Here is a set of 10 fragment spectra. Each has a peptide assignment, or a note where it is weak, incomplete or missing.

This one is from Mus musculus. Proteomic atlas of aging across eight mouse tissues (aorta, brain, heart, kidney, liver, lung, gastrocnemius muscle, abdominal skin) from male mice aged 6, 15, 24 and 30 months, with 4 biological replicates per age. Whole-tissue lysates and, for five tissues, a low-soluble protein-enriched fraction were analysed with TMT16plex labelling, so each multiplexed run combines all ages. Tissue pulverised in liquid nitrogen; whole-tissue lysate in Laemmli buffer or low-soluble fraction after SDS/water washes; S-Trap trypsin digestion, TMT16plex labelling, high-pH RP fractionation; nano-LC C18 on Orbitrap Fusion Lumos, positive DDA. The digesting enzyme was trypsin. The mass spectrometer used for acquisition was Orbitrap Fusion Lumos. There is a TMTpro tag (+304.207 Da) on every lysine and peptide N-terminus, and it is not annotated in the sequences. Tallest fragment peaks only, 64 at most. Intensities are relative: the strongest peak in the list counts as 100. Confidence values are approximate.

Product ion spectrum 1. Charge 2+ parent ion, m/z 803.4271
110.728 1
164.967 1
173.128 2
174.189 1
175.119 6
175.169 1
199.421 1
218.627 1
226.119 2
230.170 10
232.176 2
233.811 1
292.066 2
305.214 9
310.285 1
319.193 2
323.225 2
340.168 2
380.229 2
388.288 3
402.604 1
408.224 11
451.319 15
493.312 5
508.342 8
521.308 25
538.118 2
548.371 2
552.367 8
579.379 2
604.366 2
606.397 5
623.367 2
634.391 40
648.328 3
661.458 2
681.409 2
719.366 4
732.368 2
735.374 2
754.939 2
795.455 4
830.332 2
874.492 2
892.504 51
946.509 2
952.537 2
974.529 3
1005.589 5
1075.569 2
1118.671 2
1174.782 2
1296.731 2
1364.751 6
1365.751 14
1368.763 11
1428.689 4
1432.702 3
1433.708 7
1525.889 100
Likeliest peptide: unidentified
Observed mass: 1604.840 Da

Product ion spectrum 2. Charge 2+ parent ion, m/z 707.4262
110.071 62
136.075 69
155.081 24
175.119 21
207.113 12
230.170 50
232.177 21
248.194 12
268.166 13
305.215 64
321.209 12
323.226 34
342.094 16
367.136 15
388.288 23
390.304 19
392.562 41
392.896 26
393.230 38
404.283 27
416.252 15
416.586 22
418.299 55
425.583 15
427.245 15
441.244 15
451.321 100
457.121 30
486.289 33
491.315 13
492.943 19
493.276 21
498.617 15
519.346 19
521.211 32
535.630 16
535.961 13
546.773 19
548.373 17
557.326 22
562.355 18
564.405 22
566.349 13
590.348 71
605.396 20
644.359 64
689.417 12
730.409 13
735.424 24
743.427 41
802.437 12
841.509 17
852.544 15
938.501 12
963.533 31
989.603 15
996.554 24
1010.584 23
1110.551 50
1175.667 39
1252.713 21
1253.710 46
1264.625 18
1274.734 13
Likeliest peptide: no confident match
Observed mass: 1412.838 Da

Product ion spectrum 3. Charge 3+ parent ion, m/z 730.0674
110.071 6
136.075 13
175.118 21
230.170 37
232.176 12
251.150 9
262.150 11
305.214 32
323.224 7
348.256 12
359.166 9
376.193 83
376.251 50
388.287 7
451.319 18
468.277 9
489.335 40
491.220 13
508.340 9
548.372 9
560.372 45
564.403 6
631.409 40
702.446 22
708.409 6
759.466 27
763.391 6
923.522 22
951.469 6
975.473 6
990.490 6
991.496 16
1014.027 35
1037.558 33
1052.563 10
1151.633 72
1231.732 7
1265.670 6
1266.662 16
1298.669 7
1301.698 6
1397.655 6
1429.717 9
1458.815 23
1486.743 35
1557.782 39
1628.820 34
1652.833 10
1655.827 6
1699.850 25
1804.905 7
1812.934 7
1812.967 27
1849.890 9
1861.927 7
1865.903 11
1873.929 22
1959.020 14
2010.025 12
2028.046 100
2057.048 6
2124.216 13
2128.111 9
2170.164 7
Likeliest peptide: not identified
Observed mass: 2187.180 Da

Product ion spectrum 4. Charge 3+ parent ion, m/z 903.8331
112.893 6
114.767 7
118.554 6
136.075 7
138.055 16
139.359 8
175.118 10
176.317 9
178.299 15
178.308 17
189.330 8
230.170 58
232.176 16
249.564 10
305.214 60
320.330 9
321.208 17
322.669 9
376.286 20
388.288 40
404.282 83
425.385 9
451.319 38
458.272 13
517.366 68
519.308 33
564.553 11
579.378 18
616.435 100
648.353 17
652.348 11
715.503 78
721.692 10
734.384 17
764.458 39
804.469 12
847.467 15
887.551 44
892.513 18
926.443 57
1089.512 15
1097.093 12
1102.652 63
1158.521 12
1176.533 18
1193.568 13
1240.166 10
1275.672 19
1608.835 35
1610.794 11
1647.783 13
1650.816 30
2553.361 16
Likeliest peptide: unknown
Observed mass: 2708.477 Da

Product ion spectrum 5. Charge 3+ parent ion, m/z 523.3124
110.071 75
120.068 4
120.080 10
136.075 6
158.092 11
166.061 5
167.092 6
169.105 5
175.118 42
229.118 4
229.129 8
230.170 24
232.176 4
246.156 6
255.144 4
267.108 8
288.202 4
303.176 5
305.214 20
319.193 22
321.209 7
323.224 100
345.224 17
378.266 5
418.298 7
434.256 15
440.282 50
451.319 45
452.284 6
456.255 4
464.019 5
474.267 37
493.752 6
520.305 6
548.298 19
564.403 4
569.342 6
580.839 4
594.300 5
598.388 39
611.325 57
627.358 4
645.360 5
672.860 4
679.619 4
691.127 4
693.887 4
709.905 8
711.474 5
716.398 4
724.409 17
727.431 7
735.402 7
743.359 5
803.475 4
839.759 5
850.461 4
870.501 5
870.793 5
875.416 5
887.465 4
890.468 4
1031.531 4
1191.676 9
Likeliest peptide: unknown
Observed mass: 1566.915 Da

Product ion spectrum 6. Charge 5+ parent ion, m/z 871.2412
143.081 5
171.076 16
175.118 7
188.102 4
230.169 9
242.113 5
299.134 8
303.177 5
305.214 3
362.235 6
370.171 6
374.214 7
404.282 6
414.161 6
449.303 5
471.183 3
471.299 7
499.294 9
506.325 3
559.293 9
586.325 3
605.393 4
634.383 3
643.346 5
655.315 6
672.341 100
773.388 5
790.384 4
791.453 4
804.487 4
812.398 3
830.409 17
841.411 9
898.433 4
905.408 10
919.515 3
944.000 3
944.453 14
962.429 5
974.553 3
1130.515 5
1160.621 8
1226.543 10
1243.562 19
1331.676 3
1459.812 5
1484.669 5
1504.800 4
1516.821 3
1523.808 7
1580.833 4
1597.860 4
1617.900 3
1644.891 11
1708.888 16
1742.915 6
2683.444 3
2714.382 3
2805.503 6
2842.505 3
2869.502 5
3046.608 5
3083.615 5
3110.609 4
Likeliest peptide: no confident match
Observed mass: 4351.170 Da

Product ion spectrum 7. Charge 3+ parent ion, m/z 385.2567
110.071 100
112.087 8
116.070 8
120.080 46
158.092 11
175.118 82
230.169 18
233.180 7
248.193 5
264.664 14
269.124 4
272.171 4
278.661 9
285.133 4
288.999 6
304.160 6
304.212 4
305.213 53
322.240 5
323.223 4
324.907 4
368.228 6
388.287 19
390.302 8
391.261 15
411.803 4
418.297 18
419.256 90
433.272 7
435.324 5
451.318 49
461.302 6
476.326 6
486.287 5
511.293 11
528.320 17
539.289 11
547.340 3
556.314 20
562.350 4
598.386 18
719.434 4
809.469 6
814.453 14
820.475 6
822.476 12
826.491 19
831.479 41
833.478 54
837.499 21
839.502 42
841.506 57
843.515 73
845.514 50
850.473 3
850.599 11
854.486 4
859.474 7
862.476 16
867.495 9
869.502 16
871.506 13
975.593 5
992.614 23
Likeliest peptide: unassigned
Observed mass: 1152.748 Da

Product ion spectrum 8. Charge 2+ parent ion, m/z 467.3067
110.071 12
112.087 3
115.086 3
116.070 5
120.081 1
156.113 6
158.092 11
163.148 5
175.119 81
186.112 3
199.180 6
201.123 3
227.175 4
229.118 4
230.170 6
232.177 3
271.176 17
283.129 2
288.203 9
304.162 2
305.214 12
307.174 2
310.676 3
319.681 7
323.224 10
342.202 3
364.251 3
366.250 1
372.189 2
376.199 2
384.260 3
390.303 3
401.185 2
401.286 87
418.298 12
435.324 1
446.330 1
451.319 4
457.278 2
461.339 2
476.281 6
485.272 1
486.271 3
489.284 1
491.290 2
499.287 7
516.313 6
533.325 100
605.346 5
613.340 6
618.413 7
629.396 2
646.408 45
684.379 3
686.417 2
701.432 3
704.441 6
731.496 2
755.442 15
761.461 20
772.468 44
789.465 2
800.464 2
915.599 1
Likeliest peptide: not identified
Observed mass: 932.599 Da

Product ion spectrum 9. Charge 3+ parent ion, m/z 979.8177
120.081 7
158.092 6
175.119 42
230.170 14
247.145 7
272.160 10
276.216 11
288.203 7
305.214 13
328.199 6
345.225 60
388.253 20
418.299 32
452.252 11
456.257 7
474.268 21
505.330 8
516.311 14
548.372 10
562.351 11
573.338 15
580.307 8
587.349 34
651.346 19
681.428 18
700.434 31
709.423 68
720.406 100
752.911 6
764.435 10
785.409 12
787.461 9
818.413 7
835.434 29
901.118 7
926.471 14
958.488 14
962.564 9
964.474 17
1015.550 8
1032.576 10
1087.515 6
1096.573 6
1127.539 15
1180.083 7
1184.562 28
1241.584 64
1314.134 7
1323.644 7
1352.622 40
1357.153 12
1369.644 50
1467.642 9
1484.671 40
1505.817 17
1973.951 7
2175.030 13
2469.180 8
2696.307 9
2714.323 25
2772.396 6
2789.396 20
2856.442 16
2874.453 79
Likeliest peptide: none found
Observed mass: 2936.431 Da

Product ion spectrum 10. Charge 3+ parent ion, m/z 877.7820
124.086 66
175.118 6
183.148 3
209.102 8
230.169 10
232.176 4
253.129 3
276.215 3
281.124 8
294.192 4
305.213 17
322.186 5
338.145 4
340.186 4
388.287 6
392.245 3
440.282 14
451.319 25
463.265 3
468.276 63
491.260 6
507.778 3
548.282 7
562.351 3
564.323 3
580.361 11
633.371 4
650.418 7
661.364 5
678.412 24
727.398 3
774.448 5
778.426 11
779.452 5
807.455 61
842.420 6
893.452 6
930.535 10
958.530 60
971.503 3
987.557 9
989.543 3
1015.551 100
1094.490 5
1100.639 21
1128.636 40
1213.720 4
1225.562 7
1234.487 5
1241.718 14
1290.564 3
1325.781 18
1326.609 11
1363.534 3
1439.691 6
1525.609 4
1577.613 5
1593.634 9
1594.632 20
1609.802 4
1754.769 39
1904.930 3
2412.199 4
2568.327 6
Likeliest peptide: unidentified
Observed mass: 2630.324 Da